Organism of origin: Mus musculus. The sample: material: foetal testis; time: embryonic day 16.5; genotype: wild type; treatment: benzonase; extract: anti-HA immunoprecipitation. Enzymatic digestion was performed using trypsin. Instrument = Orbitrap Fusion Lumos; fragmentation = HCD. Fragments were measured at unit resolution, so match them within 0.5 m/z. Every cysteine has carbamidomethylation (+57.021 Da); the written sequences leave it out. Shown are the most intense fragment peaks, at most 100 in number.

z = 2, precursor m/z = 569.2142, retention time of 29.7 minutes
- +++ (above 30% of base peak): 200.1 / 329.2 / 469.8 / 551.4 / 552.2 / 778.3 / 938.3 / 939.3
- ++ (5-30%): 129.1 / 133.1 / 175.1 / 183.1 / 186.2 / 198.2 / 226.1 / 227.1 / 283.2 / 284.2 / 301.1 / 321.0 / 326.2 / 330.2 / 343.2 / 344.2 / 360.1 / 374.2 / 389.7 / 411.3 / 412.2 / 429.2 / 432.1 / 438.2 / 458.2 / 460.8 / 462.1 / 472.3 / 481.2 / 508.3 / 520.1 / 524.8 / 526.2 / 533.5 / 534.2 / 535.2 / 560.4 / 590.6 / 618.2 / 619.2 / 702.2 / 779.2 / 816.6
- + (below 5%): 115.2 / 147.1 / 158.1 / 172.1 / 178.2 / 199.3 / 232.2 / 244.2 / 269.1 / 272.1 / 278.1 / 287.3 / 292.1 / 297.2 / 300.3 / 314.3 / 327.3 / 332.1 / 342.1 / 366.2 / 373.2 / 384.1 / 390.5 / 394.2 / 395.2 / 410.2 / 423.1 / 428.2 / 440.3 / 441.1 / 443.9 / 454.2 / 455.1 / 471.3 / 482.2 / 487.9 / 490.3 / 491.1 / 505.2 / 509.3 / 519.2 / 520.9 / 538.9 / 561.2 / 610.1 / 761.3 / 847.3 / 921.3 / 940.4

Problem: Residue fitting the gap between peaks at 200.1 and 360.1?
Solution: The interval measures 160.0 and matches cysteine (C) with carbamidomethylation, residue mass 160.0.

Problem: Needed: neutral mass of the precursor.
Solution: The calculation (m/z − 1.00728) × 2 returns 1136.414 Da.

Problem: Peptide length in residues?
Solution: 9 amino acid residues.

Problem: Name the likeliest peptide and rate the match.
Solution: AQCCCEPGR (99%)

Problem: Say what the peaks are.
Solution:
  175.1 y1
  232.2 y2
  329.2 y3
  458.2 y4
  618.2 y5
  778.3 y6
  389.7 y6++
  938.3 y7
  469.8 y7++
  200.1 b2
  360.1 b3
  520.1 b4
  158.1 y1-NH3
  440.3 y4-H2O
  761.3 y6-NH3
  460.8 y7-H2O++
  524.8 y8-H2O++
  183.1 b2-NH3
  342.1 b3-H2O
  343.2 b3-NH3
  172.1 a2
  332.1 a3
  520.9 b4 13C
  619.2 y5 13C
  779.2 y6 13C
  939.3 y7 13C

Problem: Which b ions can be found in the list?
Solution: b2, b3 and b4.

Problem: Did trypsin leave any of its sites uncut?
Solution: Count: 0.

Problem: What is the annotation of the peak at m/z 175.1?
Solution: You are looking at y1 at m/z 175.1, which corresponds to the last residue (R), charge 1+.